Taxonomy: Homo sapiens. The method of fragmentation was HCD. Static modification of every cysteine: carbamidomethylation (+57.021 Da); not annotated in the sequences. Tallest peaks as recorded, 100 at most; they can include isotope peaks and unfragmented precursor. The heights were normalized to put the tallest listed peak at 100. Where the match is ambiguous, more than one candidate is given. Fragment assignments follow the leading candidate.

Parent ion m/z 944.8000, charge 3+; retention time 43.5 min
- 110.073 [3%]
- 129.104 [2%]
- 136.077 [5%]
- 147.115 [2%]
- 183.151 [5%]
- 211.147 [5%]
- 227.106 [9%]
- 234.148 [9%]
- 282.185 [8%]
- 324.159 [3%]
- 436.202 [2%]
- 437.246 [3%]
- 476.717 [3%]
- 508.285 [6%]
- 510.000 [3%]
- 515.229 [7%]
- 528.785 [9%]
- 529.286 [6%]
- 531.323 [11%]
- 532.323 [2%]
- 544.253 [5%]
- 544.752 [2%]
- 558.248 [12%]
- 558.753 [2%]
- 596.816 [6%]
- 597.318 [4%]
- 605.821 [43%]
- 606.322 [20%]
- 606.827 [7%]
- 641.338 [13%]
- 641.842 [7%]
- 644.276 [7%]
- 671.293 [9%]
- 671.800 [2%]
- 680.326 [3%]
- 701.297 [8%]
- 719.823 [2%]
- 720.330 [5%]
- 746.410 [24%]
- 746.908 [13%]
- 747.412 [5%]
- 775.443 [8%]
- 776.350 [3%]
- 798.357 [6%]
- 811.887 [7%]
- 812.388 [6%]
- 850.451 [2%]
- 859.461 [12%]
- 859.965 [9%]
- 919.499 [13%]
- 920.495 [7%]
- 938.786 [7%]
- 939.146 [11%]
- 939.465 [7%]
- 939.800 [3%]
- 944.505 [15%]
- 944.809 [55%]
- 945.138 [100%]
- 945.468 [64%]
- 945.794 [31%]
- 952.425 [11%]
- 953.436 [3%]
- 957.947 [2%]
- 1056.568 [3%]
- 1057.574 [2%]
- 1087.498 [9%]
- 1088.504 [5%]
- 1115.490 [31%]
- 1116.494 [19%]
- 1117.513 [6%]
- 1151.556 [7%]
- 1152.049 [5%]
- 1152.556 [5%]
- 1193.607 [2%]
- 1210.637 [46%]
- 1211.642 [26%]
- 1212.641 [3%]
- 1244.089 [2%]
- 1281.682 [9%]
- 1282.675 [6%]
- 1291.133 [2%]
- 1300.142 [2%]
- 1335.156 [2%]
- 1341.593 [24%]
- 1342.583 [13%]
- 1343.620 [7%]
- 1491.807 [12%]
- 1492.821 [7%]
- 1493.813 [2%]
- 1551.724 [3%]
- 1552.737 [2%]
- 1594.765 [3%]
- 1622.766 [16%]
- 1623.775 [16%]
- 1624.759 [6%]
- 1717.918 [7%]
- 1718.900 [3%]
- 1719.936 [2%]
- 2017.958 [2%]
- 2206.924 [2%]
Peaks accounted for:
147.115  y1+ +K
234.148  y2+ +S
531.323  y5+ +PSL
775.443  y7+ +PF
919.499  y9+ +GS
1056.568  y10+ +H
528.785  y10++
1210.637  y12+ +PG
605.821  y12++
1281.682  y13+ +A
641.338  y13++
1491.807  y15+ +PL
746.410  y15++
1717.918  y17+ +PE
859.461  y17++
515.229  b5+
644.276  b6+ +E
701.297  b7+ +G
798.357  b8+ +P
952.425  b10+ +PG
476.717  b10++
1115.490  b11+ +Y
558.248  b11++
1341.593  b13+ +PE
671.293  b13++
719.823  b14++ +P
1551.724  b15+ +L
1622.766  b16+ +A
811.887  b16++
1151.556  b23++
1300.142  b26++ +PSL
129.104  y1-H2O+
1193.607  y12-NH3+
596.816  y12-H2O++
850.451  y17-H2O++
1291.133  b26-H2O++
1087.498  a11+
1594.765  a16+
944.809  precursor+++
183.151  int. PL-CO
211.147  int. PL
227.106  int. PE
282.185  int. PLA
324.159  int. PEP
436.202  int. PGHGS
437.246  int. PEPL
508.285  int. PEPLA
110.073  imm. H
136.077  imm. Y
529.286  y10++ isotope
532.323  y5+ isotope
558.753  b11++ isotope
597.318  y12-H2O++ isotope
606.322  y12++ isotope
606.827  y12++ 2nd isotope
641.842  y13++ isotope
671.800  b13++ isotope
746.908  y15++ isotope
747.412  y15++ 2nd isotope
812.388  b16++ isotope
859.965  y17++ isotope
920.495  y9+ isotope
945.138  precursor+++ isotope
945.468  precursor+++ 2nd isotope
945.794  precursor+++ 3rd isotope
953.436  b10+ isotope
1057.574  y10+ isotope
1088.504  a11+ isotope
1116.494  b11+ isotope
1152.049  b23++ isotope
1152.556  b23++ 2nd isotope
1211.642  y12+ isotope
1212.641  y12+ 2nd isotope
1282.675  y13+ isotope
1492.821  y15+ isotope
1493.813  y15+ 2nd isotope
1552.737  b15+ isotope
1623.775  b16+ isotope
Top hit: GGREDEGPPGYPEPLAPGHGSPFPSLSK - near certain, 99%
Calculated monoisotopic mass: 2831.3515 Da | Precursor mass error: +9.4 ppm | Intensity explained: 89% | Protein match: Transcription factor EB (TFEB, P19484) | Protein positions: 403-430 | Organism: Homo sapiens | Measured neutral mass: 2831.378 Da | Order not shown by the fragments: G1-D5, P9-G10, P12-E13, P17-G18, G20-S21, P22-F23, P24-L26